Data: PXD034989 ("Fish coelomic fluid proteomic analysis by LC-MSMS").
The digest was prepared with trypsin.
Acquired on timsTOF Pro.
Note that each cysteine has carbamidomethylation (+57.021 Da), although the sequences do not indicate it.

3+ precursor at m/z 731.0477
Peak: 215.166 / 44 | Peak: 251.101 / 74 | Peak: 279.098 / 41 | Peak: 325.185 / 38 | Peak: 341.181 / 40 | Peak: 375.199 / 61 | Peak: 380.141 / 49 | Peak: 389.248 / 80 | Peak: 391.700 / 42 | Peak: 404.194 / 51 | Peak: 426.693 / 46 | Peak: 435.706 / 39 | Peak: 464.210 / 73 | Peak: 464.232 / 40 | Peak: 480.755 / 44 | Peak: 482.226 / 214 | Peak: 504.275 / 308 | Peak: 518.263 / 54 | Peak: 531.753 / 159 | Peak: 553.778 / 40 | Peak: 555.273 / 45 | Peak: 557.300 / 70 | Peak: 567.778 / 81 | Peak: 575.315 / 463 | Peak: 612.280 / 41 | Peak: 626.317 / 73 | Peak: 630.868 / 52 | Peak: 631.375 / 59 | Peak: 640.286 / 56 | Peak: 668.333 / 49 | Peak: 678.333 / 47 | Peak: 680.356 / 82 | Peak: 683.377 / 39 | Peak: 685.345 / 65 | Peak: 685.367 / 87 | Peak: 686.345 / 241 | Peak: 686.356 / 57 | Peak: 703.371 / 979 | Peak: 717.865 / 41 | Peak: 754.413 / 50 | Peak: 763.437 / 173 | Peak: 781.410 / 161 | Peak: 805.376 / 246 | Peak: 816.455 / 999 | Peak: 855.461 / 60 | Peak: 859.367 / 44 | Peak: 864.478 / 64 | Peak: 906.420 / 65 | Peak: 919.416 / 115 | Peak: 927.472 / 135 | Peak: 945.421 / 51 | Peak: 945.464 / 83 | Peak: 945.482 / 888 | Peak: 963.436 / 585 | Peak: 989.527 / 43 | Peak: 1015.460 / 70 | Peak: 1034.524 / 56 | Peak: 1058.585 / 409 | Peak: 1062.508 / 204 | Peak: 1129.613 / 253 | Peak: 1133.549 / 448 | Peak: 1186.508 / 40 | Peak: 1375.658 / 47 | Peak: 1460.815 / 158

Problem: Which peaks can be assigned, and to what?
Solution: 251.101 a2; 279.098 b2; 380.141 b3; 389.248 y3; 482.226 b9++; 504.275 y4; 531.753 b10++; 555.273 int(PAETGV); 557.300 y5-H2O; 575.315 y5; 685.367 y6-H2O; 686.345 y6-NH3; 703.371 y6; 805.376 b7; 816.455 y7; 906.420 b8; 927.472 y8-H2O; 945.421 b9-H2O; 945.482 y8; 963.436 b9; 1058.585 y9; 1062.508 b10; 1129.613 y10; 1133.549 b11; 1375.658 b13

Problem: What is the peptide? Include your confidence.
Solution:
1) DYTKPAETGVAIELQADTIR (99%)

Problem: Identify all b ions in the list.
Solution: b2, b3, b7, b8, b9, b10, b11 and b13.

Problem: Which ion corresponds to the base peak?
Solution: At m/z 816.455 the ion is y7, which denotes the last 7 residues (LQADTIR), charge 1+.